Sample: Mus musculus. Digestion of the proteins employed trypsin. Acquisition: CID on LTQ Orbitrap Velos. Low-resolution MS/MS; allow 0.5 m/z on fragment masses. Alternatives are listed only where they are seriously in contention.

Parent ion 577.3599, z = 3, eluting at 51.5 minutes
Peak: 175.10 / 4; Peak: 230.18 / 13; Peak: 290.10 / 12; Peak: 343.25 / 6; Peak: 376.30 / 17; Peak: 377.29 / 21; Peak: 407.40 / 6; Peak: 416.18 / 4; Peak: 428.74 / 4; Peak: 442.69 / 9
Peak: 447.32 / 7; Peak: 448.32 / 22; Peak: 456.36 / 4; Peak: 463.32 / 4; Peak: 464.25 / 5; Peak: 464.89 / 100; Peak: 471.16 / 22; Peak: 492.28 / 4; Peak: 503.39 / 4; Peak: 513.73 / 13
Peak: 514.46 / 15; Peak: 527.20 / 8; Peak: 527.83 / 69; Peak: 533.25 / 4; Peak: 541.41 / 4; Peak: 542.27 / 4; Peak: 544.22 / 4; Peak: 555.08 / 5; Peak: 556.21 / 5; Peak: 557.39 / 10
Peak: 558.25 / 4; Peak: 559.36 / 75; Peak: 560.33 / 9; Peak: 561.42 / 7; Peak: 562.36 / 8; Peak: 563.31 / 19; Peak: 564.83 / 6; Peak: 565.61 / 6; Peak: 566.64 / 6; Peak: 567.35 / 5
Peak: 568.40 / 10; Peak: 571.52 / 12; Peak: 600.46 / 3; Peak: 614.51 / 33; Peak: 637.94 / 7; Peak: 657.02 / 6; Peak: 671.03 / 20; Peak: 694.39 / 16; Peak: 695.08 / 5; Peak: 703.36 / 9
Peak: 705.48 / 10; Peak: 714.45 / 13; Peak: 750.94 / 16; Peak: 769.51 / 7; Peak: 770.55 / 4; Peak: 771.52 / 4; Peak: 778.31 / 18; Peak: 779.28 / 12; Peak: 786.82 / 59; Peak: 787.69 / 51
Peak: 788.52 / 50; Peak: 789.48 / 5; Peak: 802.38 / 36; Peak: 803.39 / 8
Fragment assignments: y1 +R at 175.10 | y4 +LSQ at 503.39 | y6 +EA at 703.36 | y7 +V at 802.38 | y9(2+) +K[+229.1629]D at 637.94 | y10(2+) +L at 694.39 | b1 +[+229.1629]-L at 343.25 | b2 +L at 456.36 | b4(2+) +K[+229.1629]D at 464.89 | b5(2+) +V at 514.46 | b7(2+) +EA at 614.51 | b8(2+) +L at 671.03 | b9(2+) +S at 714.45 | b10(2+) +Q at 778.31 | b9-H2O(2+) at 705.48 | precursor-H2O(3+) at 571.52 | y7 iso1 at 803.39
Peptide call: [+229.1629]-LLK[+229.1629]DVEALSQR
Confidence in the match: 99%
Elemental formula: C71[13C]8H138N18[15N]2O22 | Precursor error: +4.3 ppm | Share of listed intensity explained: 32% | Bond coverage: 8 of 10 | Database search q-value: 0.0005